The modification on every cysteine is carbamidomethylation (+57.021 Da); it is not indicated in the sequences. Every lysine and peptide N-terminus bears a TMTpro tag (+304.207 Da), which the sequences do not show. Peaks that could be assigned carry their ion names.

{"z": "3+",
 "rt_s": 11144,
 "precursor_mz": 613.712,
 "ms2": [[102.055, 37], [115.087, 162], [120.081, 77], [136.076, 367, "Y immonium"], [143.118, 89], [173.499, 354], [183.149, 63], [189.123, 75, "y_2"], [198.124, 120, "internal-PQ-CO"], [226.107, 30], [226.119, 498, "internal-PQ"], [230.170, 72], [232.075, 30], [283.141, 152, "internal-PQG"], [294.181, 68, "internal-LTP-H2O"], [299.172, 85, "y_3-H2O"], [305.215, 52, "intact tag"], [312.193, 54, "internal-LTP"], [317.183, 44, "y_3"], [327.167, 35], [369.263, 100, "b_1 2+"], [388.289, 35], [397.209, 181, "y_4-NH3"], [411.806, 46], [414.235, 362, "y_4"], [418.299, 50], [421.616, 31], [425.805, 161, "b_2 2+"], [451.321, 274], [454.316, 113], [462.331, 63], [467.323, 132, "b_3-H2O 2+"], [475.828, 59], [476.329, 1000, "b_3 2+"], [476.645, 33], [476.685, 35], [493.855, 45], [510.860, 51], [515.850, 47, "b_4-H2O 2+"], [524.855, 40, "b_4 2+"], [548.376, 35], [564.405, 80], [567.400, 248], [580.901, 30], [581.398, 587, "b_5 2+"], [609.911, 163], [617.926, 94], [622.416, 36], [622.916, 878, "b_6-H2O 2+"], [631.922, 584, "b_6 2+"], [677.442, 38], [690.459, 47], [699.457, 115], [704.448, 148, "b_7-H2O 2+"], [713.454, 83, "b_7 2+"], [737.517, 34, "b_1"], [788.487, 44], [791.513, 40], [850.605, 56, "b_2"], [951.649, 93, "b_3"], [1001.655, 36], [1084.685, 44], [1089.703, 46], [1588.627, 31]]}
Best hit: KLTPITYPQGL, 0.99
Formula: C74[13C]14H145N15[15N]4O22
Calculated mass: 1838.1163 Da
Intensity explained: 67%
Backbone bonds with an ion: 9 of 10
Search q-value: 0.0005
From protein: Ras-related C3 botulinum toxin substrate 1 (Rac1, P63001)
Organism: Mus musculus
Termini: one end was not made by the enzyme
Order not shown by the fragments: G10-L11

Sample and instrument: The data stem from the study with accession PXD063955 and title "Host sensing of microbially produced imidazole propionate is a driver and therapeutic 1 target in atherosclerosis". Derived from Mus musculus. The digesting enzyme was trypsin. Acquisition: HCD on Orbitrap Fusion.